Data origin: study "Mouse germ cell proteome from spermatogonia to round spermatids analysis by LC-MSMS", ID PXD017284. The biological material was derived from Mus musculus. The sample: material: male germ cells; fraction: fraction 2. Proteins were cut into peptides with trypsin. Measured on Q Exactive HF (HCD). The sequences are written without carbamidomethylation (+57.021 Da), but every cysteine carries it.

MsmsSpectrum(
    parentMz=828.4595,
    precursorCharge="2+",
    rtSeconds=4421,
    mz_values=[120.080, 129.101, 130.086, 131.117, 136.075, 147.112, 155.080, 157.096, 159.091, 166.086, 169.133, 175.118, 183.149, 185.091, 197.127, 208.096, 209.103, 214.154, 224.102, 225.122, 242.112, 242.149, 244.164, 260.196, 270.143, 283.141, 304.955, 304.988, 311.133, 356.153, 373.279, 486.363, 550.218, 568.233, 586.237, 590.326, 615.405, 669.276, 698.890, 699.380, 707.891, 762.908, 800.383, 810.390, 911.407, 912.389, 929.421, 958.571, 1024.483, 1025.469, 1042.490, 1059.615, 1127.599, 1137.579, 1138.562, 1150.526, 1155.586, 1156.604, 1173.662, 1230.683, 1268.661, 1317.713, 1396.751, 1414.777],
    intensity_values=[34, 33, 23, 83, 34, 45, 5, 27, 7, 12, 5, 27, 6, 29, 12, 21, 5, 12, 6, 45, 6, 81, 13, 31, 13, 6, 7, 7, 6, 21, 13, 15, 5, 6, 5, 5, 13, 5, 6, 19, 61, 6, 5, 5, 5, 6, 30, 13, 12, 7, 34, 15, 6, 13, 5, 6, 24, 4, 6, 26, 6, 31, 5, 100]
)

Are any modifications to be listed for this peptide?
No, there is none to report.

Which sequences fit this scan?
{"IQPSGNTETLELLIK": "confident, 99%"}

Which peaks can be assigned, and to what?
| m/z | ion |
|---|---|
| 1414.777 | y13 |
| 242.149 | b2 |
| 707.891 | y13++ |
| 225.122 | b2-NH3 |
| 147.112 | y1 |
| 129.101 | y1-H2O |
| 260.196 | y2 |
| 1317.713 | y12 |
| 185.091 | internal-PS |
| 157.096 | internal-PS-CO |
| 1230.683 | y11 |
| 130.086 | y1-NH3 |
| 356.153 | internal-PSGN |
| 699.380 | y13-NH3++ |
| 486.363 | y4 |
| 1059.615 | y9 |
| 373.279 | y3 |
| 958.571 | y8 |
| 615.405 | y5 |
| 1024.483 | b10-NH3 |
| 214.154 | a2 |
| 224.102 | internal-PSG-H2O |
| 1173.662 | y10 |
| 762.908 | y14-H2O++ |
| 698.890 | y13-H2O++ |
| 242.112 | internal-PSG |
| 911.407 | b9-NH3 |